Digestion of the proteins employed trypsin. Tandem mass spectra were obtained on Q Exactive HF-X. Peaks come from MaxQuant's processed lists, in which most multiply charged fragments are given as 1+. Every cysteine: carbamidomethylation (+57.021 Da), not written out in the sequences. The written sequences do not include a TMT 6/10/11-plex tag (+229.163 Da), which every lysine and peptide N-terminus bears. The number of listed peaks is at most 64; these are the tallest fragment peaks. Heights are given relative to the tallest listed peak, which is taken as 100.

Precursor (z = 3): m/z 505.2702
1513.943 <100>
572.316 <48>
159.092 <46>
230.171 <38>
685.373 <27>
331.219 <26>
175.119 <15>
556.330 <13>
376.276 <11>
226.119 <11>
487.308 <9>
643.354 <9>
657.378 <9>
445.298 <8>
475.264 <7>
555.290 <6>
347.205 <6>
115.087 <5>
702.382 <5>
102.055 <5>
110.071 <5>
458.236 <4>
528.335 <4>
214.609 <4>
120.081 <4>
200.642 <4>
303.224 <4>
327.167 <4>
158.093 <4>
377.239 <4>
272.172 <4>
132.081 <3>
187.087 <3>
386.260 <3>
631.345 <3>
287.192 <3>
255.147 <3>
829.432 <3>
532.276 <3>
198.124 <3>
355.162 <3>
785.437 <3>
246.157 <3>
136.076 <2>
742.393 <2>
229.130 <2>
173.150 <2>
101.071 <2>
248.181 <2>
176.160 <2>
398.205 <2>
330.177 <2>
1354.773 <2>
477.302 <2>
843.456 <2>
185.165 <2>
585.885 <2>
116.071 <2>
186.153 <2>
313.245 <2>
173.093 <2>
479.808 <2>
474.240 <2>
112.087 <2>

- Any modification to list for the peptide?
  No, none.

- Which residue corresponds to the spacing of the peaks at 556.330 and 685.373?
  Peak-to-peak difference 129.043; matches glutamate (E), residue mass 129.043.

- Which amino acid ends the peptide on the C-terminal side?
  R (arginine).

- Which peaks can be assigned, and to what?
  * 101.07 = imm. Q
* 102.06 = imm. E
* 112.09 = imm. R-NH3
* 158.09 = y1-NH3
* 159.09 = imm. W
* 173.09 = internal TA
* 175.12 = y1
* 198.12 = internal PQ-CO
* 226.12 = internal PQ
* 229.13 = y2-NH3
* 230.17 = intact tag
* 246.16 = y2
* 303.22 = a1
* 327.17 = internal PQT
* 330.18 = y3-NH3
* 331.22 = b1
* 347.21 = y3
* 355.16 = internal PQE
* 398.21 = internal APQT
* 458.24 = y4-NH3
* 475.26 = y4
* 528.34 = a3
* 555.29 = y5-NH3
* 556.33 = b3
* 572.32 = y5
* 643.35 = y6
* 657.38 = a4
* 685.37 = b4
* 829.43 = y7

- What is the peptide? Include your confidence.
  TPQEWAPQTAR
Certainty: 99%

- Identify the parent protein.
  Torsin-1A-interacting protein 1 (TOR1AIP1, Q5JTV8), residues 286 to 296.

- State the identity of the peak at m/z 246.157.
  The ion y2 gives the peak at m/z 246.157; it corresponds to the last 2 residues (AR), charge 1+.

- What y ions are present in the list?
  y1, y2, y3, y4, y5, y6 and y7.